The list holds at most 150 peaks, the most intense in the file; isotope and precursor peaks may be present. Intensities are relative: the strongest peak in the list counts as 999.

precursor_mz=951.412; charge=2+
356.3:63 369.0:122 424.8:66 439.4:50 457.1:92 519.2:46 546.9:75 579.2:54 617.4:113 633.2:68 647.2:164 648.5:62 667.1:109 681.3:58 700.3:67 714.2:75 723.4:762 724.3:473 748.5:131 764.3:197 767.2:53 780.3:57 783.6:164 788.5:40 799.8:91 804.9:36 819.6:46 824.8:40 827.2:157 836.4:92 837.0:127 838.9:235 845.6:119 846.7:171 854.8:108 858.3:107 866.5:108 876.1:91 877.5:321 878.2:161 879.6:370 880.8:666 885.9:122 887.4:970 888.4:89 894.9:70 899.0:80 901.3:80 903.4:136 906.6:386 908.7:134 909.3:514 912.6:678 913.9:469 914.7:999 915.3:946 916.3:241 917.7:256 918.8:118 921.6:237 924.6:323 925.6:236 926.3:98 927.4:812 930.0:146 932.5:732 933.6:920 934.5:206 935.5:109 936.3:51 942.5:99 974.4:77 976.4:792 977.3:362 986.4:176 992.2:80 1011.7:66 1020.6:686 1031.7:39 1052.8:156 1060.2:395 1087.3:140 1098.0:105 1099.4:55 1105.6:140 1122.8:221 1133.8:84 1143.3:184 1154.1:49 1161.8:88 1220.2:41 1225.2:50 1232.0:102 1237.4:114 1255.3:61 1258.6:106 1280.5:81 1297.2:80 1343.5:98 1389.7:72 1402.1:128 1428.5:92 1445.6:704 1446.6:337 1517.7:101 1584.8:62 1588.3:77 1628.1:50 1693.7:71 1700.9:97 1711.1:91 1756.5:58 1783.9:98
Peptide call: QEQAPENEPMTQDEQK, good, 90%
Chemical formula: C76H120N22O33S; Explained intensity: 24%; Protein match: Uncharacterized protein (KP509_34G055000, A0A8T2QK62); Precursor neutral mass: 1900.809 Da
Assignments:
369.0,b3-NH3
457.1,b4
519.2,y4
647.2,y5
723.4,y12 2+
748.5,y6
780.3,b7-NH3
879.6,y7
887.4,y15 2+
926.3,b8
942.5,parent-H2O 2+
976.4,y8
977.3,y8 isotope
1105.6,y9
1237.4,b11-H2O
1428.5,y12-NH3
1445.6,y12
1446.6,y12 isotope

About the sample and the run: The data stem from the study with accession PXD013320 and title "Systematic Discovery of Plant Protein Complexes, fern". The material is from Ceratopteris richardii. Experimental condition: run type: fraction series; material: frond extract; extract: native extract, size exclusion chromatography. Proteolysis was carried out with trypsin. The mass spectrometer was Orbitrap Fusion. Fragment masses are of low resolution, good to about 0.5 m/z.